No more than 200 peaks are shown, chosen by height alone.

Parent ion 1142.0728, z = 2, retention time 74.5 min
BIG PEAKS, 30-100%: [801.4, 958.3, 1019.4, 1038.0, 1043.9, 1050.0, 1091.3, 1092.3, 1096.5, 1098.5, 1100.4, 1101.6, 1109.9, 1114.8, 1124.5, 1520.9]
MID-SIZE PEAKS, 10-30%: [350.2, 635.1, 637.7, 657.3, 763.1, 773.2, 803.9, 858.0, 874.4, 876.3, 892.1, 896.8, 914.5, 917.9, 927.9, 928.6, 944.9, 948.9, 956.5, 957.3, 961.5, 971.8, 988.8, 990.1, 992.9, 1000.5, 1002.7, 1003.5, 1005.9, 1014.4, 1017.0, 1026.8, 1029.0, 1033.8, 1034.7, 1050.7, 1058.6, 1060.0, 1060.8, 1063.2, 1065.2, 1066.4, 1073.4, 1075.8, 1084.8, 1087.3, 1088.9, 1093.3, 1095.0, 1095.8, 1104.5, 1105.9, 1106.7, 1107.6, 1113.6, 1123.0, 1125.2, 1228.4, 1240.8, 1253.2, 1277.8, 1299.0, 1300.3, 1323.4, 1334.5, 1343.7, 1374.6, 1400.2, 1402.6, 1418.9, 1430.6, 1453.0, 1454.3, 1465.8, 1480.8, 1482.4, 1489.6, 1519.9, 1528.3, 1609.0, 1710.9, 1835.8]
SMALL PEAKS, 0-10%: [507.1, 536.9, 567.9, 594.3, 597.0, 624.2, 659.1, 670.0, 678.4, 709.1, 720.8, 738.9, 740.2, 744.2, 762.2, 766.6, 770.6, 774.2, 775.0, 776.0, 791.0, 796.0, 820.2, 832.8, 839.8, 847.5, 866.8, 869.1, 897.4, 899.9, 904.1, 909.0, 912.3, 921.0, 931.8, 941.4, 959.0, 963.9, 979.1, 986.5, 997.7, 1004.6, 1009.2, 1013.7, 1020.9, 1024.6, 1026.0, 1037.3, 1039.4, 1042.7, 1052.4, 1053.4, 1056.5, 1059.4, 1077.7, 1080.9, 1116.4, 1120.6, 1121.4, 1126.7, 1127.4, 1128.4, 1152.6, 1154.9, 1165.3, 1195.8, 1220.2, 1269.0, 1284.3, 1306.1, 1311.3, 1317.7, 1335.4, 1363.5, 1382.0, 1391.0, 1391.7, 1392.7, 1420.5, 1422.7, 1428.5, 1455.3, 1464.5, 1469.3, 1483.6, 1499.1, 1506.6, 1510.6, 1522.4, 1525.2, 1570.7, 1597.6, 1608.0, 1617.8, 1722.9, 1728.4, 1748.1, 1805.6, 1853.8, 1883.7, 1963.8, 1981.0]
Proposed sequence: NYANNVSEYNTVIGSLIQQR - 90%
Calculated monoisotopic mass: 2282.1291 Da
Error: +0.8 ppm
Share of listed intensity explained: 10%
Cleavages seen: 10 of 19
Measured neutral mass: 2282.131 Da
Stretches of unproven order: N1-Y2, A3-S7, Y9-N10, L16-Q18, Q19-R20
Ion assignments: {"657.3": "y5", "744.2": "y6", "801.4": "y7", "914.5": "y8", "1013.7": "y9", "1114.8": "y10", "1391.7": "y12", "1520.9": "y13", "1003.5": "y18^2", "1981.0": "b18", "874.4": "b8-18", "1037.3": "b9-18", "1152.6": "b10-17", "1464.5": "b13-18", "1722.9": "b16-17", "1392.7": "y12 iso1"}

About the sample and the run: Digested with trypsin. Precursors were fragmented using CID. Fragment m/z values are accurate only to about 0.5.